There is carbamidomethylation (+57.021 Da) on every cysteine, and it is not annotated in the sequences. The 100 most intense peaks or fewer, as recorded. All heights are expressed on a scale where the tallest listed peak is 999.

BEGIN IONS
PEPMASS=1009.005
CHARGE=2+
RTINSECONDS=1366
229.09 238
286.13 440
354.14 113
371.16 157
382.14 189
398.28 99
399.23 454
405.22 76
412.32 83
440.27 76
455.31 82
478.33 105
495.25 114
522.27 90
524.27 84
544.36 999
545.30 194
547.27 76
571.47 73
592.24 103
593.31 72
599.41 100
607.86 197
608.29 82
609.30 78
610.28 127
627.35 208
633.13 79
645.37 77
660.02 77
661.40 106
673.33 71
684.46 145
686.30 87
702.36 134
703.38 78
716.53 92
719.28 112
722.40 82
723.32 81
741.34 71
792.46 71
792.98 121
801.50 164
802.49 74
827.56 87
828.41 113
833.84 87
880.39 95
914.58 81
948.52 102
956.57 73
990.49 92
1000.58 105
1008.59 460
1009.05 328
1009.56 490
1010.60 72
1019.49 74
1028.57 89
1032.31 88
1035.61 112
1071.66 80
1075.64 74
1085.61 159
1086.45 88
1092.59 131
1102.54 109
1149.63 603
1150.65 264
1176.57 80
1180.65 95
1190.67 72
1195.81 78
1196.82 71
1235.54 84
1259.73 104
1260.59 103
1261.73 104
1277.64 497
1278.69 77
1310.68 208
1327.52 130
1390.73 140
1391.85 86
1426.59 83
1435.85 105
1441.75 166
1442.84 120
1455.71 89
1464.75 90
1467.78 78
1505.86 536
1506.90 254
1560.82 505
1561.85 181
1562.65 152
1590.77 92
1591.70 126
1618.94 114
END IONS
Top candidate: NNGLIDIQGGSM[Oxidation]VGTPGTAAK, almost certain, 99%
PTMs: oxidation on M12
Monoisotopic mass: 2015.9946 Da
Matched intensity: 46%
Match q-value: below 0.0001
From protein: Aspartokinase (Nmar_1754, A9A2X3)
Location: 320-340
Protein's organism: Nitrosopumilus maritimus
Neutral mass: 2015.995 Da
Order taken from the database: P16-K21
Annotation:
y6	544.36
y13	1149.63
y16	1505.86
y14	1277.64
b4	399.23
b3	286.13
y13 iso1	1150.65
y16 iso1	1506.90
b2	229.09
b6	627.35
y6 iso1	545.30
b4-NH3	382.14
y9	801.50
a4	371.16
y15	1390.73
y8	702.36
y12	1092.59
b6-NH3	610.28
y17	1618.94
b5-NH3	495.25
y11	1035.61
y10	948.52
a6	599.41
b15-H2O	1455.71
y15 iso1	1391.85
b7-H2O	722.40
y8 iso1	703.38
y7	645.37
y14 iso1	1278.69
y12 2+	547.27
y12-NH3	1075.64
y9 iso1	802.49

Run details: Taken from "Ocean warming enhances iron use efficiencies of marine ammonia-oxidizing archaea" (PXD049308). Biological source: Nitrosopumilus maritimus SCM1. Recorded for this sample: strain: SCM1; material: whole cells; medium: trace metal clean medium with 1 mM ammonia. Peptides were produced with trypsin as the protease. The instrument was Orbitrap Fusion. Fragment tolerance: 0.5 m/z.